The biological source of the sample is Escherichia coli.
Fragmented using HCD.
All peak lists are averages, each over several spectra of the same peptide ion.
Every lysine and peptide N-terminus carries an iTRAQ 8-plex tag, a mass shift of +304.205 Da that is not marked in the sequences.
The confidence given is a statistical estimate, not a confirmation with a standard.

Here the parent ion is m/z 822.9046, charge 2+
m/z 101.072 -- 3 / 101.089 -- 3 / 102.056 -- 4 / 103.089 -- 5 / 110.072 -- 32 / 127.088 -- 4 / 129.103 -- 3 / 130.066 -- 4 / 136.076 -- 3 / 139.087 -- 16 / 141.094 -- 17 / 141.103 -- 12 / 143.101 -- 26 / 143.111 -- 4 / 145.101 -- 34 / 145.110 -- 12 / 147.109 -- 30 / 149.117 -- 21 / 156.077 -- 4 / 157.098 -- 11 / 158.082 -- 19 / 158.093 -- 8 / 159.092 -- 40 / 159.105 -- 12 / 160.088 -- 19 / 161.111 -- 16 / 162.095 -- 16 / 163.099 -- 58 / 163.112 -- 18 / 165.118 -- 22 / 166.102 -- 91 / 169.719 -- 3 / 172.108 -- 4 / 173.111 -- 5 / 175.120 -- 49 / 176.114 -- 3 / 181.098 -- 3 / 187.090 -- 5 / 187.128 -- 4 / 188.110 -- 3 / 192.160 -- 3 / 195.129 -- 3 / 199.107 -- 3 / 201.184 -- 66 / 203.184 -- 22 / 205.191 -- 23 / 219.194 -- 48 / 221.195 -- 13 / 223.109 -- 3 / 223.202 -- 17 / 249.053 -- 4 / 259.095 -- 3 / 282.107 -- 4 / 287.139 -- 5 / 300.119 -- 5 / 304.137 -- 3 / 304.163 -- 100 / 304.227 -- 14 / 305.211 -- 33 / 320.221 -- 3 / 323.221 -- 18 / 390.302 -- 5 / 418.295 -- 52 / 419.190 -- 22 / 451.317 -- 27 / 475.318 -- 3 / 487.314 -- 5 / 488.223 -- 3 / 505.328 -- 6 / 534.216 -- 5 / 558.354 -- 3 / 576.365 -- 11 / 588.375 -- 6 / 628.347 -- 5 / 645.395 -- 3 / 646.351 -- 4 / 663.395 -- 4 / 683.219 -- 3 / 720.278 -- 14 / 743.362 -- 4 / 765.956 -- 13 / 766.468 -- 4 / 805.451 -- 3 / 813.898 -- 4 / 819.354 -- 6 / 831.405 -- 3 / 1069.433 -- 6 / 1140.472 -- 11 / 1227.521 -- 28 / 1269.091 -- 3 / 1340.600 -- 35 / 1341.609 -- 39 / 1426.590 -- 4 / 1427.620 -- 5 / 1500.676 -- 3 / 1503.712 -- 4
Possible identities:
  LSASYVGEDN[Deamidated]ER (0.99)
Formula: C62[13C]7H109N18[15N]O27 | Bond coverage: 10 of 11 | Order taken from the database: G7-E8
Annotation:
* 175.12 = y(1)
* 304.16 = y(2)
* 419.19 = y(3)
* 534.22 = y(4)
* 720.28 = y(6)
* 819.35 = y(7)
* 1069.43 = y(9)
* 1140.47 = y(10)
* 1227.52 = y(11)
* 418.30 = b(1)
* 505.33 = b(2)
* 576.37 = b(3)
* 663.40 = b(4)
* 1341.61 = b(10)
* 158.09 = y(1)-NH3
* 287.14 = y(2)-NH3
* 487.31 = b(2)-H2O
* 558.35 = b(3)-H2O
* 645.40 = b(4)-H2O
* 390.30 = a(1)
* 813.90 = prec-H2O²⁺
* 102.06 = E immonium
* 136.08 = Y immonium
* 305.21 = whole tag